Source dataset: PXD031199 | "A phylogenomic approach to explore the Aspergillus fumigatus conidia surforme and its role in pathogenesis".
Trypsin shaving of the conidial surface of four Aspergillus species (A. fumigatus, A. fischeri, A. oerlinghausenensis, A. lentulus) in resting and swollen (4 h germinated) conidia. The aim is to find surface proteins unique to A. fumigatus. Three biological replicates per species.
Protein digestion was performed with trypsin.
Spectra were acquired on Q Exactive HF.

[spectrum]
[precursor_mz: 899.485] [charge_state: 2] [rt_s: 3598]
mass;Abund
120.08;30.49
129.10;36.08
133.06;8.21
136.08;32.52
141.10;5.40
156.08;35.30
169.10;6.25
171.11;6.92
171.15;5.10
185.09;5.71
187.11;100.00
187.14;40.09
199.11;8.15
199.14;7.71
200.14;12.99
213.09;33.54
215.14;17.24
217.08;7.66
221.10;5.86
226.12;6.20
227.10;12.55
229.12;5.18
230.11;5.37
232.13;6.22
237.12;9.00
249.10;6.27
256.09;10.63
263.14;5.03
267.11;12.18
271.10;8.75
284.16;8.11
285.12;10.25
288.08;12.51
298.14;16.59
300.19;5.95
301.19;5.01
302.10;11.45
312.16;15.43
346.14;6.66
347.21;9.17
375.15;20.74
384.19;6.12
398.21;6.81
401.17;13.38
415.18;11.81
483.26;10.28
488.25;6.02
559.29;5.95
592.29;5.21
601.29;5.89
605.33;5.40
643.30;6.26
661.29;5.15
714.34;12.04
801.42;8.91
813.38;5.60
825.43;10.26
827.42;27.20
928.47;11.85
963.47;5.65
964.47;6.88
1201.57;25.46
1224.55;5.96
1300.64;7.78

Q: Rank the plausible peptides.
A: DDGLKNALTGTDVVVIPA
ID confidence: near certain, 99%
Next best: n/a

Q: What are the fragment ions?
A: {"y2": 187.11, "b8": 827.42, "b12": 1201.57, "int(TGTD)": 375.15, "b4": 401.17, "b3": 288.08, "b7": 714.34, "b9": 928.47, "b13": 1300.64, "b6": 643.30, "y2-H2O": 169.10, "y3": 300.19, "b12^2": 601.29, "b12-H2O^2": 592.29}

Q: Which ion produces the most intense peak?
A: m/z 187.11 is identified as y2, representing the last 2 residues (PA), charge 1+.

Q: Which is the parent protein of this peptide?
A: malate dehydrogenase (IFM46972_10899, A0A8H3SEE9, Aspergillus udagawae), residues 77 to 94; number of other genes with the same peptide: 3.